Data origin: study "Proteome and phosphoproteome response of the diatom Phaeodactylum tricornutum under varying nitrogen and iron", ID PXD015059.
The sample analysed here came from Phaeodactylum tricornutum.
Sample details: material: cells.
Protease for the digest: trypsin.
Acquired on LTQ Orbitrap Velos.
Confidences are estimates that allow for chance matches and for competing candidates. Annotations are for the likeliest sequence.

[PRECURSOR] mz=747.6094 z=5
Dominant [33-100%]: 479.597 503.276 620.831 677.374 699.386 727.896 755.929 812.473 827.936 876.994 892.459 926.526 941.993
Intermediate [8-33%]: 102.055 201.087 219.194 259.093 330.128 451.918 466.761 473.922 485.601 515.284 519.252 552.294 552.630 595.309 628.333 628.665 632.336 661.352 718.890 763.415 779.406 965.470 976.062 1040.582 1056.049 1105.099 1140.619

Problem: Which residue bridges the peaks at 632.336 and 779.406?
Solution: Spacing 147.070 -> phenylalanine (F), residue mass 147.068.

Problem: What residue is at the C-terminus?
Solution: Arginine (R)

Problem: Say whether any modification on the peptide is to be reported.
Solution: Yes. Modification(s): an iTRAQ 8-plex tag on the N-terminus and an iTRAQ 8-plex tag on K19.

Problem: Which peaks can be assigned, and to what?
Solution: 519.252 (y_5) | 632.336 (y_6 +L) | 779.406 (y_7 +F) | 965.470 (y_9 +DA) | 699.386 (y_10^2 +K(+304.21)) | 755.929 (y_11^2 +L) | 812.473 (y_12^2 +I) | 876.994 (y_13^2 +E) | 926.526 (y_14^2 +V) | 976.062 (y_15^2 +V) | 1040.582 (y_16^2 +E) | 1105.099 (y_17^2 +E) | 1140.619 (y_18^2 +A) | 466.761 (b_5^2) | 515.284 (b_6^2 +P) | 620.831 (b_8^2 +PN) | 677.374 (b_9^2 +L) | 727.896 (b_10^2 +T) | 763.415 (b_11^2 +A) | 827.936 (b_12^2 +E) | 892.459 (b_13^2 +E) | 941.993 (b_14^2 +V) | 1056.049 (b_16^2 +VE) | 718.890 (b_10-H2O^2) | 201.087 (AE internal) | 259.093 (EE internal) | 330.128 (AEE internal) | 102.055 (imm(E))

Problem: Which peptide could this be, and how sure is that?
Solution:
- (+304.21)-NRLDEPPNLTAEEVVEILK(+304.21)DAFLSAGER	99%

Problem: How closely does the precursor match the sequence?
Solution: Calculated m/z: 747.6102; error: -1.1 ppm.